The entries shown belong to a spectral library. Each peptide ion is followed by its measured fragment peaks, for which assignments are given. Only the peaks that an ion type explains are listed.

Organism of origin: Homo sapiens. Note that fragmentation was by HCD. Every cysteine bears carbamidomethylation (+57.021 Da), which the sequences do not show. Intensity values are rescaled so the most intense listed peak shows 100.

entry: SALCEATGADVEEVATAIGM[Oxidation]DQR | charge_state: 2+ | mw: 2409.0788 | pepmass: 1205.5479
* 133.043; 10 [imm(C(cam))]
* 159.077; 8 [b2]
* 175.119; 13 [y1]
* 244.165; 7 [a3]
* 272.161; 19 [b3]
* 274.122; 13 [internal-LC]
* 290.081; 30 [internal-CE]
* 303.178; 100 [y2]
* 361.118; 29 [internal-CEA]
* 403.165; 13 [internal-LCE]
* 404.195; 7 [a4]
* 418.203; 8 [y3]
* 432.192; 11 [b4]
* 448.149; 6 [internal-GM[Oxidation]DQ]
* 474.201; 8 [internal-ALCE]
* 543.222; 8 [b5-H2O]
* 558.264; 27 [y5-CH4SO]
* 561.234; 13 [b5]
* 604.275; 7 [a6]
* 614.260; 8 [b6-H2O]
* 622.261; 45 [y5]
* 632.270; 11 [b6]
* 671.349; 13 [y6-CH4SO]
* 715.308; 6 [b7-H2O]
* 733.319; 7 [b7]
* 735.345; 18 [y6]
* 742.385; 17 [y7-CH4SO]
* 806.383; 22 [y7]
* 843.432; 19 [y8-CH4SO]
* 861.380; 6 [b9]
* 907.430; 23 [y8]
* 914.471; 37 [y9-CH4SO]
* 976.409; 8 [b10]
* 978.468; 29 [y9]
* 1013.536; 17 [y10-CH4SO]
* 1077.539; 10 [y10]
* 1142.582; 16 [y11-CH4SO]
* 1271.626; 24 [y12-CH4SO]
* 1335.621; 16 [y12]
* 1370.689; 17 [y13-CH4SO]
* 1434.692; 10 [y13]
* 1485.719; 27 [y14-CH4SO]
* 1549.721; 21 [y14]
* 1556.750; 13 [y15-CH4SO]
* 1613.775; 32 [y16-CH4SO]
* 1620.752; 9 [y15]
* 1677.774; 24 [y16]
* 1714.821; 21 [y17-CH4SO]
* 1778.822; 10 [y17]
* 1785.869; 10 [y18-CH4SO]
Confidence: 99%

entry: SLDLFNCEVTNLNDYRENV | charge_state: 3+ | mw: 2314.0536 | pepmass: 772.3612
* 102.055; 4 [imm(E)]
* 118.086; 4 [y1]
* 120.081; 18 [imm(F)]
* 133.043; 6 [imm(C(cam))]
* 136.076; 5 [imm(Y)]
* 173.128; 100 [a2]
* 200.139; 12 [internal-NL-CO]
* 201.123; 55 [b2]
* 216.098; 11 [internal-TN]
* 228.134; 5 [internal-NL]
* 229.118; 10 [internal-LD]
* 262.119; 8 [internal-FN]
* 275.080; 12 [internal-NC]
* 290.081; 5 [internal-CE]
* 316.150; 75 [b3]
* 389.148; 8 [internal-CEV]
* 401.239; 10 [a4]
* 404.122; 14 [internal-NCE]
* 429.233; 17 [b4]
* 490.230; 5 [internal-DLFN]
* 503.192; 8 [internal-NCEV]
* 517.272; 13 [y4]
* 548.307; 8 [a5]
* 551.191; 6 [internal-FNCE]
* 558.290; 4 [b5-H2O]
* 576.303; 9 [b5]
* 672.336; 4 [b6-H2O]
* 673.314; 6 [b6-NH3]
* 680.335; 53 [y5]
* 690.345; 4 [b6]
* 795.362; 42 [y6]
* 892.381; 8 [y7-NH3]
* 909.405; 79 [y7]
* 961.414; 7 [b8-H2O]
* 979.420; 12 [b8]
* 1022.488; 20 [y8]
* 1060.476; 5 [b9-H2O]
* 1119.504; 11 [y9-NH3]
* 1136.531; 19 [y9]
* 1219.567; 5 [y10-H2O]
* 1220.557; 10 [y10-NH3]
* 1237.575; 21 [y10]
Confidence: 99%

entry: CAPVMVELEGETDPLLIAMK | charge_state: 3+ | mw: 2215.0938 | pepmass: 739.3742
* 159.077; 8 [internal-EG-CO]
* 169.133; 21 [internal-PV-CO]
* 183.149; 13 [internal-PL-CO]
* 187.071; 22 [internal-EG]
* 197.128; 32 [internal-PV]
* 201.123; 29 [internal-VE-CO]
* 204.080; 39 [a2]
* 211.144; 20 [internal-PL]
* 213.087; 10 [internal-DP]
* 215.139; 13 [internal-EL-CO]
* 225.123; 11 [internal-EL-H2O]
* 229.118; 41 [internal-VE]
* 232.075; 26 [b2]
* 243.133; 21 [internal-EL]
* 278.152; 15 [y2]
* 300.156; 20 [internal-LEG]
* 324.228; 21 [internal-PLL]
* 326.170; 8 [internal-DPL]
* 328.167; 31 [internal-PVM]
* 329.127; 9 [b3]
* 349.189; 60 [y3]
* 393.250; 24 [y7 2+]
* 400.201; 8 [a4]
* 427.235; 23 [internal-PVMV]
* 428.193; 27 [b4]
* 437.309; 8 [internal-PLLI]
* 462.274; 36 [y4]
* 508.347; 10 [internal-PLLIA]
* 556.278; 30 [internal-PVMVE]
* 559.235; 49 [b5]
* 575.357; 19 [y5]
* 630.311; 13 [a6]
* 658.304; 44 [b6]
* 669.360; 10 [internal-PVMVEL]
* 785.494; 100 [y7]
* 787.350; 64 [b7]
* 1001.572; 41 [y9]
* 1029.474; 8 [b9]
* 1130.612; 15 [y10]
* 1169.622; 7 [y11-H2O]
* 1187.634; 51 [y11]
* 1298.664; 8 [y12-H2O]
* 1316.661; 12 [y12]
Confidence: 99%

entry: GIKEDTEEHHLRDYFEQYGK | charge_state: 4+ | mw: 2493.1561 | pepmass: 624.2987
* 101.072; 11 [imm(Q)]
* 102.056; 13 [imm(E)]
* 110.072; 43 [imm(H)]
* 120.081; 17 [imm(F)]
* 129.103; 100 [y1-H2O]
* 130.087; 13 [y1-NH3]
* 136.076; 44 [imm(Y)]
* 143.118; 68 [a2]
* 147.114; 14 [y1]
* 171.113; 7 [b2]
* 186.124; 4 [y2-H2O]
* 204.134; 17 [y2]
* 350.176; 14 [y3-NH3]
* 367.199; 9 [y3]
* 377.183; 9 [y6-H2O 2+]
* 428.249; 4 [b4]
* 485.907; 7 [y11 3+]
* 531.596; 12 [y12 3+]
* 581.771; 20 [y18 4+]
* 582.020; 19 [y18 4+ M+1]
* 606.300; 7 [y5-H2O]
* 619.794; 7 [precursor-H2O 4+]
* 651.305; 9 [y15 3+]
* 659.823; 8 [y10 2+]
* 728.353; 28 [y11 2+]
* 732.660; 19 [y17 3+]
* 775.357; 29 [y18 3+]
* 796.888; 9 [y12 2+]
* 976.452; 4 [y15 2+]
* 1000.466; 4 [b16 2+]
* 1000.961; 7 [b16 2+ M+1]
* 1033.968; 4 [y16 2+]
* 1098.479; 4 [y17 2+]
* 1098.980; 9 [y17 2+ M+1]
Confidence: 99%

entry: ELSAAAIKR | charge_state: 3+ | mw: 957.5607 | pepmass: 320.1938
* 115.087; 12 [internal-AA-CO]
* 131.082; 54 [internal-SA-CO]
* 141.066; 15 [internal-SA-H2O]
* 143.081; 11 [internal-AA]
* 158.093; 1 [y1-NH3]
* 159.076; 46 [internal-SA]
* 175.119; 38 [y1]
* 208.653; 8 [y3 2+]
* 212.103; 2 [internal-SAA-H2O]
* 214.118; 1 [internal-AAA]
* 215.139; 12 [a2]
* 225.123; 11 [b2-H2O]
* 230.113; 19 [internal-SAA]
* 244.171; 29 [y4 2+]
* 279.690; 84 [y5 2+]
* 286.187; 2 [y2-NH3]
* 301.153; 8 [internal-SAAA]
* 303.213; 24 [y2]
* 312.154; 4 [b3-H2O]
* 315.208; 36 [y6 2+]
* 349.719; 1 [y7-H2O 2+]
* 358.724; 68 [y7 2+]
* 399.272; 2 [y3-NH3]
* 416.298; 50 [y3]
* 470.310; 2 [y4-NH3]
* 487.335; 70 [y4]
* 541.345; 1 [y5-NH3]
* 558.372; 100 [y5]
* 629.410; 6 [y6]
Confidence: 99%